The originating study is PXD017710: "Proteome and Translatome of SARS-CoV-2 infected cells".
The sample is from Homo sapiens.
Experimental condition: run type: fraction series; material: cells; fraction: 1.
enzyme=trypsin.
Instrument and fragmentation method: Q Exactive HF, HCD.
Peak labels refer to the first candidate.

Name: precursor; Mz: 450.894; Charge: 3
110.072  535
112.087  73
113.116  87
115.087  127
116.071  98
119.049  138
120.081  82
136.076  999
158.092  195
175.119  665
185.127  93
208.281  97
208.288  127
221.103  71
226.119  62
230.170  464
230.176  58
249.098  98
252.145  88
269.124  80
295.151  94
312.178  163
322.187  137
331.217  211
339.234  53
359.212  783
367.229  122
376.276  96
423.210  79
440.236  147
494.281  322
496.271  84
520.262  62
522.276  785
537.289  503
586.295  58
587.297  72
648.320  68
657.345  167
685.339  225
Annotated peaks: 136.076 (imm Y), 522.276 (b2), 359.212 (b1), 175.119 (y1), 110.072 (imm H), 537.289 (y4), 230.170 (whole tag), 494.281 (a2), 685.339 (b3), 331.217 (a1), 158.092 (y1-NH3), 657.345 (a3), 312.178 (y2), 440.236 (y3), 295.151 (y2-NH3), 423.210 (y3-NH3), 112.087 (imm R-NH3), 648.320 (y5-H2O), 226.119 (int PQ), 520.262 (y4-NH3)
Candidates, best first:
1. [+229.1629]-EYYEPQHR 99%
Molecular formula: C58[13C]4H88N15[15N]O18 | Bonds covered: 7 of 7 | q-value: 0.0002 | Protein match: Tumor necrosis factor receptor superfamily member 3 (LTBR, P36941) | Position in protein: 49-56